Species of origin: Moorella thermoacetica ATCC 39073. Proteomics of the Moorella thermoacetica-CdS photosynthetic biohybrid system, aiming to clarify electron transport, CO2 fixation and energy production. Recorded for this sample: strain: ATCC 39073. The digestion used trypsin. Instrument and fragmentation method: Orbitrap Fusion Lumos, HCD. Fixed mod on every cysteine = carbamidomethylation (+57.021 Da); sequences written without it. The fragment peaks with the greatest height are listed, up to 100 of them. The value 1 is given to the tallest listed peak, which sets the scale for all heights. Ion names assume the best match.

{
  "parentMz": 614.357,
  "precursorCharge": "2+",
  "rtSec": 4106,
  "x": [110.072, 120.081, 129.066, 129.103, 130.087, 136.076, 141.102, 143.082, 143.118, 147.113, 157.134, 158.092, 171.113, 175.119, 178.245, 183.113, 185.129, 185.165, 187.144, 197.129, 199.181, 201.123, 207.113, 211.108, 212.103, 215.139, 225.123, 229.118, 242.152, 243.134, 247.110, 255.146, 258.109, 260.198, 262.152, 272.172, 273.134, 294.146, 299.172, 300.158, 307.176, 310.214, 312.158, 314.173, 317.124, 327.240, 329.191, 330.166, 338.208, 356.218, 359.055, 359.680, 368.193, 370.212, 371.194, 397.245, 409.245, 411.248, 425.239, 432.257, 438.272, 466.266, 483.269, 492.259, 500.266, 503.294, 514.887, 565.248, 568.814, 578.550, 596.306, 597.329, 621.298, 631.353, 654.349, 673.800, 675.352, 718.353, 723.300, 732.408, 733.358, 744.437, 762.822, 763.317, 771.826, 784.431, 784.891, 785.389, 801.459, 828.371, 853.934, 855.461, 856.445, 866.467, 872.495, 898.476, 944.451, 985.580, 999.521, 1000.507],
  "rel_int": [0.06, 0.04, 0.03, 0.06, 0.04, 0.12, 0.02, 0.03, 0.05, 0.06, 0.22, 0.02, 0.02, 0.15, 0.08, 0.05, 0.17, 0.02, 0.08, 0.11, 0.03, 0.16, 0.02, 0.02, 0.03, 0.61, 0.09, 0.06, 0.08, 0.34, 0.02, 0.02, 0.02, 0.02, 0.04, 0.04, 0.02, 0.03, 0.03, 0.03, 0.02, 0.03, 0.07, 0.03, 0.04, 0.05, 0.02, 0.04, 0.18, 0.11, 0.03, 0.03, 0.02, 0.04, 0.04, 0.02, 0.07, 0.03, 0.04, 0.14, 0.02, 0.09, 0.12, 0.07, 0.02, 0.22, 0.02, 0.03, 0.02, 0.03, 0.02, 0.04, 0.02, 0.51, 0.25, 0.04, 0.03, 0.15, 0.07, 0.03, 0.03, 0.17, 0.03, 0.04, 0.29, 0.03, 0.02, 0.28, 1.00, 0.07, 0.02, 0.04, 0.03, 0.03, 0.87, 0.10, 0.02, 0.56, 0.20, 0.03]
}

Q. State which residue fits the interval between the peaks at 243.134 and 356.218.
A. The interval measures 113.084 and matches leucine or isoleucine (L/I), residue mass 113.084.

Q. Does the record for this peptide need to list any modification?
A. No modification to report.

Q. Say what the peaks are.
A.
m/z 129.066: internal-AG
m/z 143.118: internal-GI-28
m/z 157.134: internal-LA-28
m/z 158.092: y1-17
m/z 171.113: internal-GI
m/z 175.119: y1
m/z 183.113: internal-LS-18
m/z 185.129: internal-LA
m/z 201.123: internal-LS
m/z 215.139: a2
m/z 225.123: b2-18
m/z 242.152: internal-IQ
m/z 243.134: b2
m/z 262.152: y2
m/z 299.172: internal-GIQ
m/z 307.176: y6-18^2
m/z 338.208: b3-18
m/z 356.218: b3
m/z 409.245: b4-18
m/z 432.257: y4
m/z 466.266: b5-18
m/z 503.294: y5
m/z 631.353: y6
m/z 744.437: y7
m/z 784.431: y8-17
m/z 801.459: y8
m/z 855.461: y9-17
m/z 872.495: y9
m/z 985.580: y10

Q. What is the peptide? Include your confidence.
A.
1. EILAGIQAGLSR: very strong, 99%

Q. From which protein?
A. Argininosuccinate lyase (argH, Q2RG68), residues 453 to 464; it is shared, with other genes numbering 1.

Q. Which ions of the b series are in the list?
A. b2 and b3.

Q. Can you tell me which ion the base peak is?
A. Peak m/z 801.459 -> y8: the last 8 residues (GIQAGLSR), charge 1+.